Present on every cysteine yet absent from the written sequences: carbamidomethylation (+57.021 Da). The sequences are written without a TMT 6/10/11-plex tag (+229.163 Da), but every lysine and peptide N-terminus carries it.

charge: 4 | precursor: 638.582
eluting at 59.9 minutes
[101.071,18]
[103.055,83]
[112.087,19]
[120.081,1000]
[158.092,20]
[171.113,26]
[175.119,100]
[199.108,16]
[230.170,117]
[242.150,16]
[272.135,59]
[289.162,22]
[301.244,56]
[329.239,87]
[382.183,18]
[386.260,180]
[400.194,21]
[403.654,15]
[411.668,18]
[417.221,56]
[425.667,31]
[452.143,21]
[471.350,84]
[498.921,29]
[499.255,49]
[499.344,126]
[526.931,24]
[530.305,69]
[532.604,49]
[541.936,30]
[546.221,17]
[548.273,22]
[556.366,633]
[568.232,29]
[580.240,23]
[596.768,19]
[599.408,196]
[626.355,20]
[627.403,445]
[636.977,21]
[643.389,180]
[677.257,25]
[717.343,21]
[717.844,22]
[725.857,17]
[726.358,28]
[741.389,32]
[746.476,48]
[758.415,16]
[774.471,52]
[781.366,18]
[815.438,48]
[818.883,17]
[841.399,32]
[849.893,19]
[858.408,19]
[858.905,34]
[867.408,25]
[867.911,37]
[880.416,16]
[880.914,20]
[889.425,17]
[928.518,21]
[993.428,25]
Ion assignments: 175.119 = y1 | 289.162 = y2 | 417.221 = y3 | 530.305 = y4 | 643.389 = y5 | 758.415 = y6 | 815.438 = y7 | 928.518 = y8 | 725.857 = y12 2+ | 889.425 = y15 2+ | 329.239 = b1 | 386.260 = b2 | 499.344 = b3 | 556.366 = b4 | 627.403 = b5 | 774.471 = b6 | 158.092 = y1-NH3 | 272.135 = y2-NH3 | 400.194 = y3-NH3 | 741.389 = y6-NH3 | 596.768 = y10-NH3 2+ | 717.343 = y12-NH3 2+ | 781.366 = y13-H2O 2+ | 880.416 = y15-H2O 2+ | 880.914 = y15-NH3 2+ | 301.244 = a1 | 471.350 = a3 | 599.408 = a5 | 746.476 = a6 | 171.113 = int(GI) | 199.108 = int(PT) | 242.150 = int(QI) | 452.143 = int(NE[+37.9469]IG) | 101.071 = imm Q | 112.087 = imm R-NH3 | 120.081 = imm F | 230.170 = whole tag | 717.844 = y12-NH3 2+ 13C | 726.358 = y12 2+ 13C
Proposed sequence: VGIGAFPTEQINEIGDLLQNR plus a calcium ion in place of two protons (+37.947 Da), site not determined
Confidence in the match: fairly confident, 90%
Protein: Adenylosuccinate synthetase isozyme 1 (Adss1, P28650)
Measured neutral mass: 2550.299 Da

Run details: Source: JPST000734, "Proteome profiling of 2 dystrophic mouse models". The sample is from Mus musculus. The enzyme used for digestion was trypsin. Acquisition: HCD on Q Exactive.